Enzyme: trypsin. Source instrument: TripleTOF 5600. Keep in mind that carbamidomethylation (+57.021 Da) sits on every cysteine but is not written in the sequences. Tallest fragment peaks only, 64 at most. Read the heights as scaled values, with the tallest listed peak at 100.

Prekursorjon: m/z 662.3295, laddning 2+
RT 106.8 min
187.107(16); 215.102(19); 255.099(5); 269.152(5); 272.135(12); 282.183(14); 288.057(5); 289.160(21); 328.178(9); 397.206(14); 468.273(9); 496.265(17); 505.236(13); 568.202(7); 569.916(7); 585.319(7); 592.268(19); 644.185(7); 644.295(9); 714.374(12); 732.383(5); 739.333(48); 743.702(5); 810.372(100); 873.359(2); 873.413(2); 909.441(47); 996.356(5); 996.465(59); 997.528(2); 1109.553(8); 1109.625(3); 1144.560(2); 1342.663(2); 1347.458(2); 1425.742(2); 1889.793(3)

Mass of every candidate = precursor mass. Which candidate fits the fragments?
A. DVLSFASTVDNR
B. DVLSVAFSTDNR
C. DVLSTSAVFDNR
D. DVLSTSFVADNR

B fits best. Series b and y, matched ions: 5 for A, 11 for B, 5 for C and 5 for D.

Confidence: high, 99%
Interpreted peaks: y2 = 289.16; y4 = 505.24; y5 = 592.27; y6 = 739.33; y7 = 810.37; y8 = 909.44; y9 = 996.47; y10 = 1109.55; b2 = 215.10; b6 = 585.32; b7 = 732.38; y2-NH3 = 272.14; b4-H2O = 397.21; b7-H2O = 714.37; a2 = 187.11